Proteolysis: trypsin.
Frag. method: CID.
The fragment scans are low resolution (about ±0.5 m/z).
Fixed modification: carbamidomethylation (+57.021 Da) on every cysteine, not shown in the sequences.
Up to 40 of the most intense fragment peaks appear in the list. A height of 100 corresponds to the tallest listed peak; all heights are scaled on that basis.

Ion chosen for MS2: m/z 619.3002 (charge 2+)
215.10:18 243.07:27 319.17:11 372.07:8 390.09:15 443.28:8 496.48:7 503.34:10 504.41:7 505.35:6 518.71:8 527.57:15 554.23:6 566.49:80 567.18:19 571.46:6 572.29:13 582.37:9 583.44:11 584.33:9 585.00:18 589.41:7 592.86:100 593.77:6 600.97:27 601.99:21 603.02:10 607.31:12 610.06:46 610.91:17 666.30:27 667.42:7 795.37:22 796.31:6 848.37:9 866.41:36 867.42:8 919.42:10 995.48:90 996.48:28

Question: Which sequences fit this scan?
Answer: LEEAEYLAGDK
Match confidence: confident

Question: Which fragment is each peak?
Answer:
319.17 → y3
390.09 → y4
503.34 → y5
666.30 → y6
795.37 → y7
866.41 → y8
995.48 → y9
243.07 → b2
372.07 → b3
443.28 → b4
572.29 → b5
848.37 → b7
919.42 → b8
554.23 → b5-H2O
215.10 → a2
610.06 → precursor-H2O++
667.42 → y6 isotope
796.31 → y7 isotope
867.42 → y8 isotope
996.48 → y9 isotope